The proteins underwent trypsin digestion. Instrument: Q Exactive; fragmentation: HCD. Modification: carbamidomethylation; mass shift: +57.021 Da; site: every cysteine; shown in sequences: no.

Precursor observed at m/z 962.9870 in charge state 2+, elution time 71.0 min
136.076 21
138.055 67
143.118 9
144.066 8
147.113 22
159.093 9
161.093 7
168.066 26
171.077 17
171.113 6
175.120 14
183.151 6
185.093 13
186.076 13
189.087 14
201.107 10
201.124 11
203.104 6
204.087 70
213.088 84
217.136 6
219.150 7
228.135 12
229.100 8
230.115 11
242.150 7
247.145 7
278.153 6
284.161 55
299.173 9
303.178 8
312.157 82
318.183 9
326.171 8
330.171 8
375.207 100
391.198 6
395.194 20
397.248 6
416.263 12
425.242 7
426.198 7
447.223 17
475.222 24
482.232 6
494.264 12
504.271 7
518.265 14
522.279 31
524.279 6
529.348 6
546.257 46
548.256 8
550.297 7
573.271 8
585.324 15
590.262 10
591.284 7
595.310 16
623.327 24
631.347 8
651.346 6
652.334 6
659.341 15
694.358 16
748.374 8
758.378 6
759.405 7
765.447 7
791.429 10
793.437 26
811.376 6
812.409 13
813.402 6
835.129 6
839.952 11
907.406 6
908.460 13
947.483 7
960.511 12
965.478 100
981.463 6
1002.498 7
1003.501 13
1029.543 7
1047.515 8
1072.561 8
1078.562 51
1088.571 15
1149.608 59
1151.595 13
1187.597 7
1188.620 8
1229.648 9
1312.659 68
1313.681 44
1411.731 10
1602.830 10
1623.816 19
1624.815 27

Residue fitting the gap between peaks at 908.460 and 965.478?
Gap 57.018: glycine (G), residue mass 57.021.

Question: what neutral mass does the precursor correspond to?
Neutral mass: 1923.959 Da; formula: (m/z − 1.00728) × 2.

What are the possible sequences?
TSLPDVYAIGDVATFPMK
Est. probability: 0.99
Not ruled out: -

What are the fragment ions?
Imm-Y at 136.076; y1 at 147.113; a2 at 161.093; b2-H2O at 171.077; b2 at 189.087; int. AIG at 242.150; y2 at 278.153; b3-H2O at 284.161; int. PDV at 312.157; int. LPD at 326.171; y3 at 375.207; int. LPDV at 425.242; int. PDVY at 475.222; y4 at 522.279; int. PDVYA at 546.257; b6-H2O at 595.310; y5 at 623.327; int. PDVYAI at 659.341; y6 at 694.358; b7-H2O at 758.378; y7 at 793.437; y15++ at 812.409; y8 at 908.460; b9 at 960.511; y9 at 965.478; y10 at 1078.562; y11 at 1149.608; y12 at 1312.659; y13 at 1411.731; y15 at 1623.816; y15 M+1 at 1624.815

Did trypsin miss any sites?
Zero.

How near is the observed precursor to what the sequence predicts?
Since the calculated m/z is 962.9899, the error works out to -3.0 ppm.

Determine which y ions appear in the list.
y1, y2, y3, y4, y5, y6, y7, y8, y9, y10, y11, y12, y13 and y15.